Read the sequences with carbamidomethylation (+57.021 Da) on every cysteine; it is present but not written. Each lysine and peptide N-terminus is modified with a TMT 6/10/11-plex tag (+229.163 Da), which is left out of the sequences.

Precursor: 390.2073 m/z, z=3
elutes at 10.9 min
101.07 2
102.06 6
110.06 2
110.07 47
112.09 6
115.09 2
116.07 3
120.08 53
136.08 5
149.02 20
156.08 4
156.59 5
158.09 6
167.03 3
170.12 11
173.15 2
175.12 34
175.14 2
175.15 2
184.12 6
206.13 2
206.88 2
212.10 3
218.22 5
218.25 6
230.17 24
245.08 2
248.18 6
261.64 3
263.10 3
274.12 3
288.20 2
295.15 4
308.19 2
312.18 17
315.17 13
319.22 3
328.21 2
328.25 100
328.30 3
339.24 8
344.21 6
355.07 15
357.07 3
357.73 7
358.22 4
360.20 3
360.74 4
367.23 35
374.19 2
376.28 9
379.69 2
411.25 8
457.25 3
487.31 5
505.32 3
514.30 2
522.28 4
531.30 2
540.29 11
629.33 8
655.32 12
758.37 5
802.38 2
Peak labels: 102.06: imm(E) | 110.07: imm(H) | 112.09: imm(R-NH3) | 120.08: imm(F) | 156.59: y_2++ | 158.09: y_1-NH3 | 175.12: y_1 | 184.12: b_1++ | 206.13: y_3++ | 230.17: tag ion | 245.08: int(DE) | 261.64: y_4-H2O++ | 263.10: int(FD) | 295.15: y_2-NH3 | 312.18: y_2 | 315.17: b_3++ | 339.24: a_1 | 367.23: b_1 | 379.69: b_4++ | 411.25: y_3 | 514.30: b_2 | 522.28: y_4-H2O | 540.29: y_4 | 629.33: b_3 | 655.32: y_5 | 758.37: b_4 | 802.38: y_6
Putative IDs:
  HFDEVHR	confident, 99%
Mods: only the fixed ones
Molecular formula: C49[13C]4H78N15[15N]O14
Calculated monoisotopic mass: 1167.5988 Da
Mass error: +1.1 ppm
Intensity explained: 55%
Bonds covered: 6 of 6
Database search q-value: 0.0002
Protein: Zinc finger protein 800 (Zfp800, A0A0G2JY61)
Residues whose order the peaks leave open: none

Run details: This sample is of Rattus norvegicus origin. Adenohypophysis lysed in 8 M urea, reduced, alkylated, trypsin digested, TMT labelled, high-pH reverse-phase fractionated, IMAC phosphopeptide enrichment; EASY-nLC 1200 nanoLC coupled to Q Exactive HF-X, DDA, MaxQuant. Conditions of this sample: material: adenohypophysis; multiplexed conditions: negative control and GnRH (gonadorelin) treated. Digestion was done with trypsin. Fragmentation type: HCD.